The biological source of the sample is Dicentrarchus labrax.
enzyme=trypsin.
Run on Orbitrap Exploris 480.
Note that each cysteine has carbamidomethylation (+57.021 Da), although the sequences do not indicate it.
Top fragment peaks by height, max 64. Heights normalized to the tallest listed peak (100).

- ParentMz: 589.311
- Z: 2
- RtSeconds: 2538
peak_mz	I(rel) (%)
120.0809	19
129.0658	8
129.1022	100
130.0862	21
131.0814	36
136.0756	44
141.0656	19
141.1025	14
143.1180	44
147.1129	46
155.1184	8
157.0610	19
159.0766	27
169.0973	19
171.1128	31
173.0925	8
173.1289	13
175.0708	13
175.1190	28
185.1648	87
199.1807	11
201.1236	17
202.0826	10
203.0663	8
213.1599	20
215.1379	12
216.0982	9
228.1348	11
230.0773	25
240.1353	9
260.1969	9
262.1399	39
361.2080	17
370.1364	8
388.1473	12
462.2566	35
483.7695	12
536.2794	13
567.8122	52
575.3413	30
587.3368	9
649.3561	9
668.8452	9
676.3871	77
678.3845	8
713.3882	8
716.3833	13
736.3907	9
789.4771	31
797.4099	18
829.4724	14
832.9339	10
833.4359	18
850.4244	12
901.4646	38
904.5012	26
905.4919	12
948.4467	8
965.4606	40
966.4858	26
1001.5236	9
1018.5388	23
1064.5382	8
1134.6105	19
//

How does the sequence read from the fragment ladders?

Precursor neutral mass is 1176.607 Da (m/z 589.311, charge state 2+).

y series, C-terminal end first, starting from the mass of water plus a proton (19.018):
y1 147.1129: +128.0951 = K
y2 260.1969: +113.0840 = L/I
y4 536.2794: +276.0825 = a gap (could be E + M(+15.99), in either order)
y5 649.3561: +113.0767 = L/I
y6 736.3907: +87.0346 = S
y8 965.4606: +229.0699 = a gap (could be D + N, in either order)
y9 1064.5382: +99.0776 = V
Subtract the last y ion from the whole peptide (MH+): 113.08 = L/I

Combined: LV[gap 229.0699]SL[gap 276.0825]LK. These steps give only the mass of each gap. L stands for leucine or isoleucine, which have the same mass.

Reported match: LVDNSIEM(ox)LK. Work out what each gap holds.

DN accounts for the 229.0699 gap (calc. 229.070).
EM(ox) accounts for the 276.0825 gap (calc. 276.078).
Its calculated mass is 1176.606 Da, and the precursor gives 1176.607.

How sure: 0.99
Peak assignments: y1-H2O = 129.1022 | y1-NH3 = 130.0862 | y1 = 147.1129 | a2 = 185.1648 | b2 = 213.1599 | y2 = 260.1969 | y4 = 536.2794 | y5 = 649.3561 | y6 = 736.3907 | y8-CH4SO = 901.4646 | y8 = 965.4606 | y9 = 1064.5382
Looks chimeric with: GTNDLTLTVDK [z=2] - b2 = 159.0766 | y2 = 262.1399 | y3 = 361.2080 | b4 = 388.1473 | y4 = 462.2566 | y5 = 575.3413 | y6 = 676.3871 | y7 = 789.4771 | y8 = 904.5012 | y9 = 1018.5388